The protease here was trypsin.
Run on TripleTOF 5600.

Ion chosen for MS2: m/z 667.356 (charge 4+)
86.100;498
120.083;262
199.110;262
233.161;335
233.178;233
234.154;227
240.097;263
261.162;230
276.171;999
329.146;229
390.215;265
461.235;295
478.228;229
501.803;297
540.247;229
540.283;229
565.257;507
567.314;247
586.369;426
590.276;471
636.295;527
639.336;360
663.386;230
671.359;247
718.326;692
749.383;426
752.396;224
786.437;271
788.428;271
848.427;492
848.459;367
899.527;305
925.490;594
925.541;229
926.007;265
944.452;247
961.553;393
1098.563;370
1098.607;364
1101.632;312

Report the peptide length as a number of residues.
The peptide is 24 residues long.

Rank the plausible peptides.
FIEAEQVPELEAVLHLVIASSDTR
Posterior probability: 99%
Next best: nothing close

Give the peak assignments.
276.17,y2
478.23,y4
565.26,y5
636.30,y6
749.38,y7
848.46,y8
1098.61,y10
925.49,y17++
261.16,b2
461.24,b4
590.28,b5
718.33,b6
233.16,a2
329.15,int AEQ
639.34,int PELEAV
120.08,imm F

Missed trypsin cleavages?
None.

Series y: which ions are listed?
y2, y4, y5, y6, y7, y8, y10 and y17.

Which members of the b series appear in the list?
b2, b4, b5 and b6.